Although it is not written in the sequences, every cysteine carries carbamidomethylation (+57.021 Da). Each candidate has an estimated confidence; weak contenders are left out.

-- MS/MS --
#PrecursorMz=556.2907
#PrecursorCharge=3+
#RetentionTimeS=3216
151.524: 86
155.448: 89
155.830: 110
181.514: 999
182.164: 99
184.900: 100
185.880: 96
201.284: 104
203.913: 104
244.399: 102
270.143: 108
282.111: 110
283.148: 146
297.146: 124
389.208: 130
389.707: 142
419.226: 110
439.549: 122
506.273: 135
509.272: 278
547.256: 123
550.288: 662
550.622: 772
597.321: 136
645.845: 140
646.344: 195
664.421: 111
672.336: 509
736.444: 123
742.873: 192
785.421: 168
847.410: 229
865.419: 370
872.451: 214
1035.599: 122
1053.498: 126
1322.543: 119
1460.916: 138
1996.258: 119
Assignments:
ion	m/z
y4	509.27
y5	672.34
y6	785.42
y7	872.45
y10++	597.32
y11++	645.85
b5-H2O++	297.15
b7-H2O++	389.21
b8-NH3	865.42
p-H2O+++	550.29
internal-PHLAS	506.27
p-H2O+++ isotope	550.62
y11++ isotope	646.34
Rank 1: QFTPHLASIYTNFK, very likely
Share of listed intensity explained: 49%
Cleavages seen: 6 of 13
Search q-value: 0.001
Protein's organism: Chlamydomonas reinhardtii
Observed mass: 1665.850 Da
Order not shown by the fragments: Q1-T3, H5-A7, T11-K14

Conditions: Organism of origin: Chlamydomonas reinhardtii. The sample: strain: CC-4422 (dhc1b-3, mt+); genotype: dhc1b-3 temperature-sensitive dynein-2 heavy chain mutant; material: cilia; treatment: 34 °C for 10 hours, in situ DSSO cross-linking; medium: Tris-acetate-phosphate (TAP); extract: DSSO cross-linked peptides, size exclusion chromatography fraction; fraction: SEC B12. Digestion was done with trypsin. Spectra from Orbitrap Eclipse.